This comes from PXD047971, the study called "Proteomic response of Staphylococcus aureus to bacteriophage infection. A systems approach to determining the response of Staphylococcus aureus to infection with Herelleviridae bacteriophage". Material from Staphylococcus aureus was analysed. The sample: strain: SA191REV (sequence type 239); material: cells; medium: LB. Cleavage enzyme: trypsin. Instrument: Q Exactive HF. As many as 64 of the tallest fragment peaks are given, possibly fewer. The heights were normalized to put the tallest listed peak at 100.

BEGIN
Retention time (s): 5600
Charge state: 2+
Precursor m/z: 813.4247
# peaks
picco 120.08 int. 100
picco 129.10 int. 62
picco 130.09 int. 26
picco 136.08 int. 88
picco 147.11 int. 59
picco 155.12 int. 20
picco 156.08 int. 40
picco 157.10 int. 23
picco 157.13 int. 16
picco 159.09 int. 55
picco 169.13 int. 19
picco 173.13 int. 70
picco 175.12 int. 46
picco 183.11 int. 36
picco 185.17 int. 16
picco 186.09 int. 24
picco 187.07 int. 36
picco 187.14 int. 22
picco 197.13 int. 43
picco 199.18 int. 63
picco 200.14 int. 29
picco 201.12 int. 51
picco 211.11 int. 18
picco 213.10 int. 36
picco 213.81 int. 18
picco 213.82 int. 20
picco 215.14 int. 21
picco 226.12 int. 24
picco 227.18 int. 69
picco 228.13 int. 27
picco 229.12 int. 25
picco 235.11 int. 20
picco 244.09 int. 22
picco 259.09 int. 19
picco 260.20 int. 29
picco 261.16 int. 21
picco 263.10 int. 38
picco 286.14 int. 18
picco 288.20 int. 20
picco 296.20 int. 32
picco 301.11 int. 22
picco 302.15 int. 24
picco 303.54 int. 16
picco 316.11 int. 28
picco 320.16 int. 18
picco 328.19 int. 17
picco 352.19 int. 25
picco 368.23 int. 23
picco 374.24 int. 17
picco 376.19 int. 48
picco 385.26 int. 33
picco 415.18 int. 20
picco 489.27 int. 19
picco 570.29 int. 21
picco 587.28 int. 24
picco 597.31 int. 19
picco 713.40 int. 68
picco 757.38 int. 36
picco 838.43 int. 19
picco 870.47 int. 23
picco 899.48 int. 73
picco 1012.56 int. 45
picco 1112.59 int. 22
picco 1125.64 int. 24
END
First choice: VGEEVEIIGLHDTSK (good)
PTMs: none; Formula: C70H116N18O26; Intensity explained: 15%; Cleavages seen: 8 of 14; Organism: Staphylococcus aureus; Residues the ladder does not order: V1-G2, E6-I7, G9-L10, H11-S14
Marked peaks: 147.11: y1, 587.28: y5, 757.38: y7, 870.47: y8, 1112.59: y10, 157.10: b2, 286.14: b3, 415.18: b4, 130.09: y1-NH3, 129.10: a2